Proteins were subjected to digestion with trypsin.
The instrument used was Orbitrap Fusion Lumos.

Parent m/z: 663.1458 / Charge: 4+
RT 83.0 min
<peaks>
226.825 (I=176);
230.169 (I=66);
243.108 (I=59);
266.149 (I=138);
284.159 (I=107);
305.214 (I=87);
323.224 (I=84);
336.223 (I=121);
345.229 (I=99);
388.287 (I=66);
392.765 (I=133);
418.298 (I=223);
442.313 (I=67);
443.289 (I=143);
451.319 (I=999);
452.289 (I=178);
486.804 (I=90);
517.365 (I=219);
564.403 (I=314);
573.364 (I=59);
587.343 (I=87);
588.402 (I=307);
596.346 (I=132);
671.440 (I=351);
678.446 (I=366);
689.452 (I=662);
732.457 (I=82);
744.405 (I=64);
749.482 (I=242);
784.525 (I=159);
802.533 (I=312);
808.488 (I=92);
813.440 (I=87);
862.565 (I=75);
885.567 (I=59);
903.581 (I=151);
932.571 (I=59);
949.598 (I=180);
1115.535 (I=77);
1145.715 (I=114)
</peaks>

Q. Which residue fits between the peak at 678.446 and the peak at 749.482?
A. The spacing of 71.036 matches alanine (A), whose residue mass is 71.037.

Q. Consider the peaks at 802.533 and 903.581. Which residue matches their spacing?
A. Peak-to-peak difference 101.048; matches threonine (T), residue mass 101.048.

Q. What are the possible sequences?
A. (+304.21)-IVATITSNSAGGQPVSLANLK(+304.21)
Confidence: good, 90%
Other possibilities: none close

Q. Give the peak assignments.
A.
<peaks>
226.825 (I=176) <?>;
230.169 (I=66) <?>;
243.108 (I=59) <internal GGQ>;
266.149 (I=138) <internal PVS-18>;
284.159 (I=107) <internal PVS>;
305.214 (I=87) <whole tag>;
323.224 (I=84) <?>;
336.223 (I=121) <?>;
345.229 (I=99) <?>;
388.287 (I=66) <?>;
392.765 (I=133) <?>;
418.298 (I=223) <b1>;
442.313 (I=67) <?>;
443.289 (I=143) <?>;
451.319 (I=999) <y1>;
452.289 (I=178) <?>;
486.804 (I=90) <?>;
517.365 (I=219) <b2>;
564.403 (I=314) <y2>;
573.364 (I=59) <y8^2+>;
587.343 (I=87) <?>;
588.402 (I=307) <b3>;
596.346 (I=132) <?>;
671.440 (I=351) <b4-18>;
678.446 (I=366) <y3>;
689.452 (I=662) <b4>;
732.457 (I=82) <y4-17>;
744.405 (I=64) <?>;
749.482 (I=242) <y4>;
784.525 (I=159) <b5-18>;
802.533 (I=312) <b5>;
808.488 (I=92) <?>;
813.440 (I=87) <?>;
862.565 (I=75) <y5>;
885.567 (I=59) <b6-18>;
903.581 (I=151) <b6>;
932.571 (I=59) <y6-17>;
949.598 (I=180) <y6>;
1115.535 (I=77) <?>;
1145.715 (I=114) <y8>
</peaks>